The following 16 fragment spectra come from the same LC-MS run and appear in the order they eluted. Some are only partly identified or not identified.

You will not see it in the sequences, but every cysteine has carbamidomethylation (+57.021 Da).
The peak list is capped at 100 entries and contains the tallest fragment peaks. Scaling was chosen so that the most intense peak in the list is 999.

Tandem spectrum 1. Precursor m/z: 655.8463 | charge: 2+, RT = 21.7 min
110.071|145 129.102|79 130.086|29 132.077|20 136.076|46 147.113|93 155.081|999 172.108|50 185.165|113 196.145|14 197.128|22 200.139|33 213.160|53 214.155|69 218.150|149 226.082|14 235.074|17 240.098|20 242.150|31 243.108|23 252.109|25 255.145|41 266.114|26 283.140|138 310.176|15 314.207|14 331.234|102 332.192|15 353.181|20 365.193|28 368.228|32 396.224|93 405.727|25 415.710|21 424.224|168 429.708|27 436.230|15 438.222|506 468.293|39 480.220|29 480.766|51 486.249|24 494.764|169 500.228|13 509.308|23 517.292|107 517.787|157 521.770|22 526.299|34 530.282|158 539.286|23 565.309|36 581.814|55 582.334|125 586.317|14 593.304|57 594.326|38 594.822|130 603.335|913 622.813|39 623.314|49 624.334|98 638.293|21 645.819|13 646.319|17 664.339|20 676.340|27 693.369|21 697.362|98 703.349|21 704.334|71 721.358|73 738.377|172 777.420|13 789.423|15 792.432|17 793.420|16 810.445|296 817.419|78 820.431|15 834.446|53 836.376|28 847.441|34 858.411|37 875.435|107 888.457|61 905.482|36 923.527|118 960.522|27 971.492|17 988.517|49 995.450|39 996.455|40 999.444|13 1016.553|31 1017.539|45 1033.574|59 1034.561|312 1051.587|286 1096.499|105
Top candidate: unknown

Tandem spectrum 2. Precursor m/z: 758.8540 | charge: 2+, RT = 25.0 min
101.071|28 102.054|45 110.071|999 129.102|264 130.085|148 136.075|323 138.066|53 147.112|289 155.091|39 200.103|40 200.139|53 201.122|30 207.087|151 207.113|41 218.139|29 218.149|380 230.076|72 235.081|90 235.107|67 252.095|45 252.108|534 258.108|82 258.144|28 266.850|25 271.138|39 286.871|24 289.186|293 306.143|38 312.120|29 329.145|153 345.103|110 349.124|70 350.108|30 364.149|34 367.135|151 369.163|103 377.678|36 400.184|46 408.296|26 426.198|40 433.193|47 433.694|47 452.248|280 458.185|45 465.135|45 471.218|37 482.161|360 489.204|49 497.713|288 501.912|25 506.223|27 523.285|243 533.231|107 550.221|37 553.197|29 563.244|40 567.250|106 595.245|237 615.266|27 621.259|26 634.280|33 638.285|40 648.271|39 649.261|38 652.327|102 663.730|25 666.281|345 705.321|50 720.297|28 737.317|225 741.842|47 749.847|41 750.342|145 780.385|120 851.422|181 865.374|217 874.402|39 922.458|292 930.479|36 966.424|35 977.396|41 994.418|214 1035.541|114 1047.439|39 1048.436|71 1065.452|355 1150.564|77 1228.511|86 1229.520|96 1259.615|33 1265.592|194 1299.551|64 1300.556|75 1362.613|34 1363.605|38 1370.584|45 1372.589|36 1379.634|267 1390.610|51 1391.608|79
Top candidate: no confident match

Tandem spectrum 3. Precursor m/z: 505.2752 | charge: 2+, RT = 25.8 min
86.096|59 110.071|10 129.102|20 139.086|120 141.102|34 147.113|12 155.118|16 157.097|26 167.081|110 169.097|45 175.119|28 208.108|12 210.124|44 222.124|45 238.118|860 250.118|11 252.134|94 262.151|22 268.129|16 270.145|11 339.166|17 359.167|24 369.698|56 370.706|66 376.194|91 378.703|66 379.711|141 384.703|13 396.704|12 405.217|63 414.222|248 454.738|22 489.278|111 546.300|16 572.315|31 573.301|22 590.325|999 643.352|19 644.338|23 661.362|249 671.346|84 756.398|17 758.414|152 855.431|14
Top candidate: none found

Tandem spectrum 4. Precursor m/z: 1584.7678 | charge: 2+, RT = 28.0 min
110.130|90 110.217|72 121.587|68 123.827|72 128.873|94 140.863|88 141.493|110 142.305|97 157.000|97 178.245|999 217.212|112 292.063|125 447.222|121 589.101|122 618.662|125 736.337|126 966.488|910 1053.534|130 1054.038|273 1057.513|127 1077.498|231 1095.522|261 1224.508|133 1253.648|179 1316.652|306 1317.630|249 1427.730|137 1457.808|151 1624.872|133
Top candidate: unidentified

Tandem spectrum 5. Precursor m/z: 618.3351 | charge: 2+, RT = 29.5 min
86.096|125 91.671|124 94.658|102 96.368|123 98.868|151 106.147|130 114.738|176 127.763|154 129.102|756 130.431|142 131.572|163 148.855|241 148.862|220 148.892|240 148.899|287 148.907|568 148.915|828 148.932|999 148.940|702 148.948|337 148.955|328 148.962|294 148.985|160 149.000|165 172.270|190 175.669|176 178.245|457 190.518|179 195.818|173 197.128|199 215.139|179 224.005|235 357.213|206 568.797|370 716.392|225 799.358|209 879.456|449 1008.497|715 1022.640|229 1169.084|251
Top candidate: VKEYIDAELR (prob. 80%)
Peak labels: [(716.392, "y6"), (879.456, "y7 +Y"), (1008.497, "y8 +E"), (568.797, "y9^2 +K"), (357.213, "b3 +VKE"), (86.096, "immonium L/I")]

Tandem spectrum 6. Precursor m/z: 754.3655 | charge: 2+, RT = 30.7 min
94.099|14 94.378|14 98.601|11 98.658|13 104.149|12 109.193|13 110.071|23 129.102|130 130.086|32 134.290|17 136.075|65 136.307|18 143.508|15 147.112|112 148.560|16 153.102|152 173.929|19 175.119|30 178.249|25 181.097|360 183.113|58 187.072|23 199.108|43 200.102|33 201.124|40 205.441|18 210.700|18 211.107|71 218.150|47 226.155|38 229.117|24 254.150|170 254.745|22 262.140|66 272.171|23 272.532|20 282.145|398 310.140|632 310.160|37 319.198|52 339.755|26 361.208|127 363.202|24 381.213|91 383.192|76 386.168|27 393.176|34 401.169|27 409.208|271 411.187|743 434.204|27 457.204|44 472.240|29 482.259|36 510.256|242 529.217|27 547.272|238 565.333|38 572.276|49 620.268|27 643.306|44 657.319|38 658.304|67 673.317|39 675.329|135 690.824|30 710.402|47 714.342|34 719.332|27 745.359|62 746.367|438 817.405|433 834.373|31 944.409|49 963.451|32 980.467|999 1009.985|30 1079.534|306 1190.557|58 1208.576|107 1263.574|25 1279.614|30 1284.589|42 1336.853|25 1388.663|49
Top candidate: not identified

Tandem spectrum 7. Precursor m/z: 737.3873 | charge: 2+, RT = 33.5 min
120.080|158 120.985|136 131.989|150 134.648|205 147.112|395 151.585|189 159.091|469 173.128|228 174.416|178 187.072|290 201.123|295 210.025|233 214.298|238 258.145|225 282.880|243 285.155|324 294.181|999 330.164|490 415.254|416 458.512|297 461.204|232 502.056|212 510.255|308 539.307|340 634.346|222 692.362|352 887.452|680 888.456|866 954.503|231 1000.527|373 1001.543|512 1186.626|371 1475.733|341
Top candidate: none found

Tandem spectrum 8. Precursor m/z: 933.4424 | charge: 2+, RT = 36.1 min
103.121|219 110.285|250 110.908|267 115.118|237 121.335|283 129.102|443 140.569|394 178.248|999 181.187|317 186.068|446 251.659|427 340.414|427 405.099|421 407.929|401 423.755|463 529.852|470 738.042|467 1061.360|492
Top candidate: unidentified

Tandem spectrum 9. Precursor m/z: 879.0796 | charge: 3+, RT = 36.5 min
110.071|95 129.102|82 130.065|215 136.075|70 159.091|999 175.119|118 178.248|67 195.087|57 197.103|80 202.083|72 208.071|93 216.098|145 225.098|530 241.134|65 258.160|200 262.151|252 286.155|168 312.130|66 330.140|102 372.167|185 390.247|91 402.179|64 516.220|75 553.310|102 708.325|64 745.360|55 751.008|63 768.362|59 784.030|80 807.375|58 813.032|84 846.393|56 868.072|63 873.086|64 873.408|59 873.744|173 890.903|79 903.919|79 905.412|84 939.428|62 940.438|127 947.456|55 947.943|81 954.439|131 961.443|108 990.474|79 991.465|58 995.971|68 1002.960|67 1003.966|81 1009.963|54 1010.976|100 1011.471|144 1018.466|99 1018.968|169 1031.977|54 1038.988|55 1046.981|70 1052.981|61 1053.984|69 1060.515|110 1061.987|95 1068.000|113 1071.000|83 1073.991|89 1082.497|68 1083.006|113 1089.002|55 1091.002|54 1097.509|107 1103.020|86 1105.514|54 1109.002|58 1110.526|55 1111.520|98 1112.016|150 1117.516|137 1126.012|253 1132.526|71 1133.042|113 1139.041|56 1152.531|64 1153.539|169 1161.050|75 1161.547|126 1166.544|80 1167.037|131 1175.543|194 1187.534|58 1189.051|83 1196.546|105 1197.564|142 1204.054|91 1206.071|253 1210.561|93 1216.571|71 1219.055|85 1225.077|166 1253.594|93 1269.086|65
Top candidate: no confident match

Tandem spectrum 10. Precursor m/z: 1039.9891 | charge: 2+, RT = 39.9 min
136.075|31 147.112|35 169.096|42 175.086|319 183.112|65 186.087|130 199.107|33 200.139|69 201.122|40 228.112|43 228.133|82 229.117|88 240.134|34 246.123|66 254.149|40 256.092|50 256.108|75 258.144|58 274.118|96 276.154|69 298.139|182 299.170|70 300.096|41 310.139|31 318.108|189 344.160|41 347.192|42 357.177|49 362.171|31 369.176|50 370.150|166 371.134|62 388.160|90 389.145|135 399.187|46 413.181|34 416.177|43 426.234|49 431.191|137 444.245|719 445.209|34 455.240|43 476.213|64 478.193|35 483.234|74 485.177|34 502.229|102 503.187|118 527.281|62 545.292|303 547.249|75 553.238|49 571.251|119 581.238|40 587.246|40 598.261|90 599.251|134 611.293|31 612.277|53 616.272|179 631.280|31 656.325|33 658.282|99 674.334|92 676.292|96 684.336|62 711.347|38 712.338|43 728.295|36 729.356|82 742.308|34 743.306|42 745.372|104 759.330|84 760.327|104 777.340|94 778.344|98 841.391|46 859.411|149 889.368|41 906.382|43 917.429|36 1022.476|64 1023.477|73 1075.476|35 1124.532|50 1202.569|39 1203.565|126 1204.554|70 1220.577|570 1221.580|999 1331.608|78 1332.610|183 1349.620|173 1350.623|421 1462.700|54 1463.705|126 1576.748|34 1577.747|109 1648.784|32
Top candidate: unknown

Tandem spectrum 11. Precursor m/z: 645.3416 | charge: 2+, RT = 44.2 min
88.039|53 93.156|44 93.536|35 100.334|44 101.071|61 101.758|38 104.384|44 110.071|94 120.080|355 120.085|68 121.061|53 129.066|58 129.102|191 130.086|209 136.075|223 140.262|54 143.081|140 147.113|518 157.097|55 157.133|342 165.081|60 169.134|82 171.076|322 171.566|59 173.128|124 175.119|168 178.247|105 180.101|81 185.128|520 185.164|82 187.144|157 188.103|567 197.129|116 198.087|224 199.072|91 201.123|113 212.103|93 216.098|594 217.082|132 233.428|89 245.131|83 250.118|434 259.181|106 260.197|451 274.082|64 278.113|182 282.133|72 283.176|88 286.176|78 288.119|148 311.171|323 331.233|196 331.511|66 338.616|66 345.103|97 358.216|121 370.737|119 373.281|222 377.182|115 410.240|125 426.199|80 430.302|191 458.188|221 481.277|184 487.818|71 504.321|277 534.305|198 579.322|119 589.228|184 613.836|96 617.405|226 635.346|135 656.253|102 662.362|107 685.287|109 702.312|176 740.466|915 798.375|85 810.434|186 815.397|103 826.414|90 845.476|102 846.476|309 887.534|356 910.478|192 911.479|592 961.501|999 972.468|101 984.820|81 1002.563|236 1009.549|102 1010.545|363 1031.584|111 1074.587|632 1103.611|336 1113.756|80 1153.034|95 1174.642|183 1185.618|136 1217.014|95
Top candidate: unknown
Some peaks fit a peptide that may have been co-isolated: IATDFPNVVAIK/2 at m/z 644.37, with y1 147.113, b2 185.128, y2 260.197, b3 286.176, y3 331.233, y4 430.302, y7 740.466, y8 887.534, y9 1002.563, y10 1103.611, y11 1174.642

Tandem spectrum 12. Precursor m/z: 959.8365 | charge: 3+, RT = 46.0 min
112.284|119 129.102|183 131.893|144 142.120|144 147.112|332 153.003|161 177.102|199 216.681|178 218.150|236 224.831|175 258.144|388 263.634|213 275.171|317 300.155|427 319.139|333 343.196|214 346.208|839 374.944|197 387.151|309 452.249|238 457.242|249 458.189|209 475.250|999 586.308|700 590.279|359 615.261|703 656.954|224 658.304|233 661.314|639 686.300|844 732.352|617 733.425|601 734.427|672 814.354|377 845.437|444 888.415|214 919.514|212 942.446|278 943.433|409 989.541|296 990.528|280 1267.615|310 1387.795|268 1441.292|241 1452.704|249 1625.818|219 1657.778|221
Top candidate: unidentified

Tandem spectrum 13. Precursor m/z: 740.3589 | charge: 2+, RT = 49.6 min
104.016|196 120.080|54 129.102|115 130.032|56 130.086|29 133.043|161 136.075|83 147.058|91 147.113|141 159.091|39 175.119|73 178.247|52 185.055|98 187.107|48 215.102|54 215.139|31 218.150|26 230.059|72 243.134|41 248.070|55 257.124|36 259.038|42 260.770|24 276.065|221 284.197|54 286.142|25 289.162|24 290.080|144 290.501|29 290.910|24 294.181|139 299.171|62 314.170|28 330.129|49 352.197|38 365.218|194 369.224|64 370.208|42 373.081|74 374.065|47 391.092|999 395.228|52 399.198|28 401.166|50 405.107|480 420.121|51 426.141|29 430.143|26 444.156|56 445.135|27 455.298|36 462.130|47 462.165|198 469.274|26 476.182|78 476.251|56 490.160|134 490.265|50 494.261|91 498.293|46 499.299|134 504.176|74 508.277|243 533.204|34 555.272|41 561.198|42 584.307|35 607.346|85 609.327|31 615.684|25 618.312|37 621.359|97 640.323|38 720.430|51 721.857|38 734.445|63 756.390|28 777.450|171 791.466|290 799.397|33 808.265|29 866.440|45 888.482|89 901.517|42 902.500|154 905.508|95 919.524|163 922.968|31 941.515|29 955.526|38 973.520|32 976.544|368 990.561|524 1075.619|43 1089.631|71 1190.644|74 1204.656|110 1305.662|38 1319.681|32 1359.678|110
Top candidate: none found

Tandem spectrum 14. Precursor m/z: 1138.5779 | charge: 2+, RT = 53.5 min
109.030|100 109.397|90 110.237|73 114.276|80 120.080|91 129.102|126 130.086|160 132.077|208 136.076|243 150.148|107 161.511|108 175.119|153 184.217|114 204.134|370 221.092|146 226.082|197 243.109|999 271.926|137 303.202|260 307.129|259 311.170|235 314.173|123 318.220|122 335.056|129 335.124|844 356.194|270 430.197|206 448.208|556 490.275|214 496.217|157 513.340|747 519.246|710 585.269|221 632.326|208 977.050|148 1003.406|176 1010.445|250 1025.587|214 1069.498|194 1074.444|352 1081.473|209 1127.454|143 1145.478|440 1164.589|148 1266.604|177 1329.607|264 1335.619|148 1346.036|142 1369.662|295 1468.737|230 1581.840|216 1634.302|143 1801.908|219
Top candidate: none found

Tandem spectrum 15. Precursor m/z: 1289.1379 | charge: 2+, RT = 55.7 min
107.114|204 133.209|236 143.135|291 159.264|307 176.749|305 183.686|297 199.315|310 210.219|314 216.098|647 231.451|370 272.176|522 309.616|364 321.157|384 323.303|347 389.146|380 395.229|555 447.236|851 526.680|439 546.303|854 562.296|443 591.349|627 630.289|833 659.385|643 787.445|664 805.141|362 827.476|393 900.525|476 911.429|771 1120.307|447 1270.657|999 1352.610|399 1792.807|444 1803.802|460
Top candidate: none found

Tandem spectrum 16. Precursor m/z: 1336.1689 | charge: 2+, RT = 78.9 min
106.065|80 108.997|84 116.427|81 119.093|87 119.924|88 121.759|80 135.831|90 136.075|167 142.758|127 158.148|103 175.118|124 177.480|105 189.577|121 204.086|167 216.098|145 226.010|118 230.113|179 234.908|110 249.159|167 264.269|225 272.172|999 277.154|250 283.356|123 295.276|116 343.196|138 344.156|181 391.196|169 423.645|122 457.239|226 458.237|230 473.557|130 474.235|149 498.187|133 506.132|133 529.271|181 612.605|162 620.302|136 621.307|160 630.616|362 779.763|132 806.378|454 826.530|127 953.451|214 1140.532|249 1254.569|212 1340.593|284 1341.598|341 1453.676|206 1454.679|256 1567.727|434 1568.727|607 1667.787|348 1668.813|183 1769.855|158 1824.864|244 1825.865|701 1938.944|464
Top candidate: none found
Some peaks fit a peptide that may have been co-isolated: YINTQLLGTVNLSNWFGGYAGEPR/2 at m/z 1335.67, with y1 175.118, y2 272.172, b2 277.154, b3 391.196, y4 458.237, y5 529.271, b5 620.302, y8 806.378, y9 953.451, y14 1567.727, y17 1824.864

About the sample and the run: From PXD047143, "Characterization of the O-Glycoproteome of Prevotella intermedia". Sample species: Prevotella intermedia ATCC 25611 = DSM 20706. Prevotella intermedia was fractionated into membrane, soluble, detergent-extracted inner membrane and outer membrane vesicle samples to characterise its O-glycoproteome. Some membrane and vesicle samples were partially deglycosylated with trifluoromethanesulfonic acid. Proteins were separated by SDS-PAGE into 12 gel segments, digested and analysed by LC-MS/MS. Sample details: strain: ATCC 25611. Proteins were subjected to digestion with trypsin. These spectra were measured on Orbitrap Fusion Lumos.